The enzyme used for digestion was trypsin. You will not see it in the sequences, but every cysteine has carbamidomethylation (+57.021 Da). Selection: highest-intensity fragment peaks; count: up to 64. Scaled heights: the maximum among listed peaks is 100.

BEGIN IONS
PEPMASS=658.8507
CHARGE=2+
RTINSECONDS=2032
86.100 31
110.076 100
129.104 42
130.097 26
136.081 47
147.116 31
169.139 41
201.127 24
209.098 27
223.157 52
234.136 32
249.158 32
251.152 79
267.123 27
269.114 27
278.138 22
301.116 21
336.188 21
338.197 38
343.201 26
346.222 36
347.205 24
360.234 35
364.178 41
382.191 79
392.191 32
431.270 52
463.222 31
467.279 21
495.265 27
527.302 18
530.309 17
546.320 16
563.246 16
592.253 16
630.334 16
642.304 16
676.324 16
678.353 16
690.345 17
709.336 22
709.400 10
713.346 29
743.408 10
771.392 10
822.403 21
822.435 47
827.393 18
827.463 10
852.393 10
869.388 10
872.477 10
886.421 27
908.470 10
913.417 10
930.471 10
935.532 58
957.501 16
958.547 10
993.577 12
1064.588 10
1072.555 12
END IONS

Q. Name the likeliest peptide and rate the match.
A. LMHLLYDANVK - firm, 99%

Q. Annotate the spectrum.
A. 129.104 (y1-H2O), 147.116 (y1), 301.116 (internal DAN), 343.201 (y3-NH3), 360.234 (y3), 364.178 (b3-H2O), 382.191 (b3), 431.270 (y4), 463.222 (internal LYDA), 467.279 (a4), 495.265 (b4), 527.302 (internal HLLY), 709.336 (y6), 771.392 (b6), 822.435 (y7), 886.421 (b7), 935.532 (y8), 957.501 (b8), 1072.555 (y9)